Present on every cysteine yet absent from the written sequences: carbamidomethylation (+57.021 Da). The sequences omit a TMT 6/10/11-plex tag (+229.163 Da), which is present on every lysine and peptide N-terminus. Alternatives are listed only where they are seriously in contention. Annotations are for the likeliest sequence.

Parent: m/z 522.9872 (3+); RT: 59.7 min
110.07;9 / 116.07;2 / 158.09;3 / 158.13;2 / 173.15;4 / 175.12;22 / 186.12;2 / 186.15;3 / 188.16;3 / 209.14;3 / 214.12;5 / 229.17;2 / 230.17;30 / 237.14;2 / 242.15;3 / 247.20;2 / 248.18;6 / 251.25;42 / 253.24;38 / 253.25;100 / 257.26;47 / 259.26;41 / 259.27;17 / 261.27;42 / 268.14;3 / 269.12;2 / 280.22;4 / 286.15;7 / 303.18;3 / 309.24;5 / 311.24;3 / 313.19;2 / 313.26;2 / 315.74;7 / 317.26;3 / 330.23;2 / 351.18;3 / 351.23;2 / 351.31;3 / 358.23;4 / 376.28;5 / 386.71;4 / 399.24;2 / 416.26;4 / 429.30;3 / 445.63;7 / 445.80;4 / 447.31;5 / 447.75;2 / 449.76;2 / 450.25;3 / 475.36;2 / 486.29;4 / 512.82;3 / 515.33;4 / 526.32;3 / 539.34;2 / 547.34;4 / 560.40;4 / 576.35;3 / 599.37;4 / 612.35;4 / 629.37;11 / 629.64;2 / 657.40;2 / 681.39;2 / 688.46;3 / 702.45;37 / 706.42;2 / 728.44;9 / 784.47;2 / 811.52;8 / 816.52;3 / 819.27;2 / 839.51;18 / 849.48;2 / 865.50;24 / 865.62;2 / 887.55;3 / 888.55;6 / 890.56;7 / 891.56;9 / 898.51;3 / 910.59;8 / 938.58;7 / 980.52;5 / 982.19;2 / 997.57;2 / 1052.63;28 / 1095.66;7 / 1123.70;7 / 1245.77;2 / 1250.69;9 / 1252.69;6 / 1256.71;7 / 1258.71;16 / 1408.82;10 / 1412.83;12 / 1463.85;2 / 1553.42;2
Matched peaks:
mz,ion
110.07,H immonium
158.09,y(1)-NH3
175.12,y(1)
230.17,whole tag
286.15,y(2)-NH3
303.18,y(2)
313.19,VNV internal
351.18,HVN internal
399.24,y(3)-NH3
416.26,y(3)
450.25,HVNV internal
515.33,y(4)
576.35,b(6) 2+
612.35,y(5)-NH3
629.37,y(5)
702.45,b(2)
728.44,y(6)
811.52,a(3)
839.51,b(3)
865.50,y(7)
910.59,a(4)
938.58,b(4)
980.52,y(8)
1052.63,b(5)
Top hit: KDHVNVLQR (confidence 0.99)
Molecular formula: C63[13C]8H121N19[15N]2O18 | Calculated monoisotopic mass: 1565.9408 Da | Precursor error: -0.6 ppm | Intensity explained: 30% | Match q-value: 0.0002 | Source protein: Eukaryotic translation initiation factor 3 subunit A (MGAL_10B047468, A0A8B6EYI6) | Protein's organism: Mytilus galloprovincialis | Precursor neutral mass: 1565.940 Da

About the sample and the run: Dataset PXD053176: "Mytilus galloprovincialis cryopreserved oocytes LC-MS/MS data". The sample derives from Mytilus galloprovincialis. Sample details: material: oocytes; multiplexed conditions: seawater control, DMSO 1.5 M, ethylene glycol 1.5 M, each cryoprotectant with flash freezing or monitored slow freezing; fraction: 6. enzyme=trypsin. Instrument | LTQ Orbitrap Elite.